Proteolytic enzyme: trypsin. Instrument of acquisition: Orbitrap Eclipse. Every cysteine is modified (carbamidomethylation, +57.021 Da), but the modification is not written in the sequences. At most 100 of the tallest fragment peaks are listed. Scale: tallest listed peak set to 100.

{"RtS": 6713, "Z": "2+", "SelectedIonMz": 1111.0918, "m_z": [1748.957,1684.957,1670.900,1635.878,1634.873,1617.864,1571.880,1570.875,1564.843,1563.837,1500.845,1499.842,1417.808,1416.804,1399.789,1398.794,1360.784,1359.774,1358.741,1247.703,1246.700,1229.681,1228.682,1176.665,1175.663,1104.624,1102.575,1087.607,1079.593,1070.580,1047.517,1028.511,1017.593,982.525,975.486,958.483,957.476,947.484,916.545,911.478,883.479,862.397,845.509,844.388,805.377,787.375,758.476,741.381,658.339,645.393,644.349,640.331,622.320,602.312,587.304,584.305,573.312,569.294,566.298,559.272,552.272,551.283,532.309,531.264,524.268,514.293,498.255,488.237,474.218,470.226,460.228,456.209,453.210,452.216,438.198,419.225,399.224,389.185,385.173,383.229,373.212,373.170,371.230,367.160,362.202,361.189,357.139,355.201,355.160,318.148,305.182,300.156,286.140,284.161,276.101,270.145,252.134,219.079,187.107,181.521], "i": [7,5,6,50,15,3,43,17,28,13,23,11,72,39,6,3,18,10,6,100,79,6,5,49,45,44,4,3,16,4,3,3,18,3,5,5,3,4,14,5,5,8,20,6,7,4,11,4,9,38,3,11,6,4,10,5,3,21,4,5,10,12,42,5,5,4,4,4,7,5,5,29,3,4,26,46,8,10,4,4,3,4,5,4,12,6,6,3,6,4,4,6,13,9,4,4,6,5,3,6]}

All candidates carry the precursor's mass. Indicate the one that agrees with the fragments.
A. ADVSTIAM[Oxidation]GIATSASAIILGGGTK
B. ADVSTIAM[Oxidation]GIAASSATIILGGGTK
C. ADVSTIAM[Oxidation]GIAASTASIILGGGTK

Answer: C

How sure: very strong
Peaks accounted for:
* 187.11 = internal VS
* 219.08 = internal AM[Oxidation]
* 276.10 = internal AM[Oxidation]G
* 286.14 = b3
* 305.18 = y3
* 318.15 = internal M[Oxidation]GI
* 355.16 = b4-H2O
* 362.20 = y4
* 373.17 = b4
* 389.19 = internal IAM[Oxidation]G
* 419.23 = y5
* 456.21 = b5-H2O
* 474.22 = b5
* 514.29 = y6-H2O
* 532.31 = y6
* 569.29 = b6-H2O
* 587.30 = b6
* 640.33 = b7-H2O
* 645.39 = y7
* 658.34 = b7
* 741.38 = b8-CH4SO
* 758.48 = y8
* 805.38 = b8
* 844.39 = b9-H2O
* 845.51 = y9
* 862.40 = b9
* 911.48 = b10-CH4SO
* 916.55 = y10
* 947.48 = a10
* 957.48 = b10-H2O
* 975.49 = b10
* 982.53 = b11-CH4SO
* 1017.59 = y11
* 1028.51 = b11-H2O
* 1087.61 = y12-NH3
* 1102.58 = p-NH3(2+)
* 1104.62 = y12
* 1175.66 = y13
* 1176.67 = y13 isotope
* 1228.68 = y14-H2O
* 1229.68 = y14-NH3
* 1246.70 = y14
* 1247.70 = y14 isotope
* 1359.77 = y15
* 1398.79 = y16-H2O
* 1399.79 = y16-NH3
* 1416.80 = y16
* 1499.84 = y17-CH4SO
* 1563.84 = y17
* 1570.88 = y18-CH4SO
* 1617.86 = y18-NH3
* 1634.87 = y18